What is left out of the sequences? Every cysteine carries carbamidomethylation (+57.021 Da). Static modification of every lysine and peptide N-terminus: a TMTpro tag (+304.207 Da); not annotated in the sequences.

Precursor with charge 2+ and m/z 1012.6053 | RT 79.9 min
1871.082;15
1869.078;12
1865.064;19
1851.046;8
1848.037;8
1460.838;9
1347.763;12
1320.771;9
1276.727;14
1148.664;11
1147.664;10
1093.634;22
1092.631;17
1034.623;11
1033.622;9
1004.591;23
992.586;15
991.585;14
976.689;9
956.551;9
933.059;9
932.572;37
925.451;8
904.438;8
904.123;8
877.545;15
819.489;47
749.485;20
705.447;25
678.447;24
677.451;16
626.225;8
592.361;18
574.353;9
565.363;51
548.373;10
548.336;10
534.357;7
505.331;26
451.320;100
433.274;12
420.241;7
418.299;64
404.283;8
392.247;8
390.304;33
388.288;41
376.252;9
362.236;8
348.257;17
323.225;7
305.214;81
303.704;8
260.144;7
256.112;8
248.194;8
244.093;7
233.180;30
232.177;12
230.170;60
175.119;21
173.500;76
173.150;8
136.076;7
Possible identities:
#1 LSSLNLTNQALNK, 99%
Modifications: only the fixed ones; Elemental formula: C76[13C]14H156N20[15N]4O27; Calculated mass: 2023.1923 Da; Precursor mass error: +1.9 ppm; Matched intensity: 54%; Bonds covered: 12 of 12; Protein: C2 calcium-dependent domain containing 5 (C2cd5, A0ABK0LND7); Location: 795-807; Protein's organism: Rattus norvegicus; Residues whose order the peaks leave open: none
Fragment annotation: y1 +K at 451.320; y2 +N at 565.363; y3 +L at 678.447; y4 +A at 749.485; y5 +Q at 877.545; y6 +N at 991.585; y7 +T at 1092.631; b1 +L at 418.299; b2 +S at 505.331; b3 +S at 592.361; b4 +L at 705.447; b5 +N at 819.489; b6 +L at 932.572; b7 +T at 1033.622; b8 +N at 1147.664; y2-NH3 at 548.336; b3-H2O at 574.353; a1 at 390.304; a4 at 677.451; tag ion at 305.214; y6 iso1 at 992.586; b7 iso1 at 1034.623; y7 iso1 at 1093.634; b8 iso1 at 1148.664

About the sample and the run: Sample species: Rattus norvegicus. Recorded for this sample: material: whole brain. The protein sample was treated with trypsin for digestion. Instrument: Orbitrap Fusion (fragmentation by HCD).